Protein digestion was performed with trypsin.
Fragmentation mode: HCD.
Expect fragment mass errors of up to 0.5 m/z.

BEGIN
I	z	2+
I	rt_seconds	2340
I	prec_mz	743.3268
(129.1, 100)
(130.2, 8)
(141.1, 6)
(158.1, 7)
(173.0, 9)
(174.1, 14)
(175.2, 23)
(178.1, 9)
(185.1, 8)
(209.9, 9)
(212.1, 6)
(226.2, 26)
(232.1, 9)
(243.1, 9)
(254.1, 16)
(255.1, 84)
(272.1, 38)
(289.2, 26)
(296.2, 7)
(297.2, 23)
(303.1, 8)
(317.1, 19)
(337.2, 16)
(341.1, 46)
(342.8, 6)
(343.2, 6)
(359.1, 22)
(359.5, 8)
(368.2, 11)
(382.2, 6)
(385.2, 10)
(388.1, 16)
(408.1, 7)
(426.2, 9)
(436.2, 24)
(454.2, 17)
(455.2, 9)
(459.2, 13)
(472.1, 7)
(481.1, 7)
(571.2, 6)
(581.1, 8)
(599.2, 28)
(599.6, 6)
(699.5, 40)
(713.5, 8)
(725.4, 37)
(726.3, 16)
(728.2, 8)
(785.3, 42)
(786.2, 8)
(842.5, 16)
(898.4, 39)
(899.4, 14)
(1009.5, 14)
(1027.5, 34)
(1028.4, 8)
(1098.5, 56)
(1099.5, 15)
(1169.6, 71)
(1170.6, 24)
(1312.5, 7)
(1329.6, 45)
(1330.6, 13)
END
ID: (cam)-VC(cam)AAELGETC(cam)YR
Estimated confidence: 85%
PTMs: carbamidomethylation on the N-terminus, carbamidomethylation on C2 and carbamidomethylation on C10
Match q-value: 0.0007
Neutral mass: 1484.639 Da
Order taken from the database: T9-Y11
What each peak is:
| m/z | ion |
|---|---|
| 129.1 | a1 |
| 158.1 | y1-NH3 |
| 175.2 | y1 |
| 289.2 | a2 |
| 317.1 | b2 |
| 388.1 | b3 |
| 459.2 | b4 |
| 481.1 | y3-NH3 |
| 571.2 | b5-NH3 |
| 581.1 | y4-H2O |
| 599.2 | y4 |
| 728.2 | y5 |
| 785.3 | y6 |
| 786.2 | y6 13C |
| 898.4 | y7 |
| 899.4 | y7 13C |
| 1009.5 | y8-H2O |
| 1027.5 | y8 |
| 1028.4 | y8 13C |
| 1098.5 | y9 |
| 1099.5 | y9 13C |
| 1169.6 | y10 |
| 1170.6 | y10 13C |
| 1312.5 | y11-NH3 |
| 1329.6 | y11 |
| 1330.6 | y11 13C |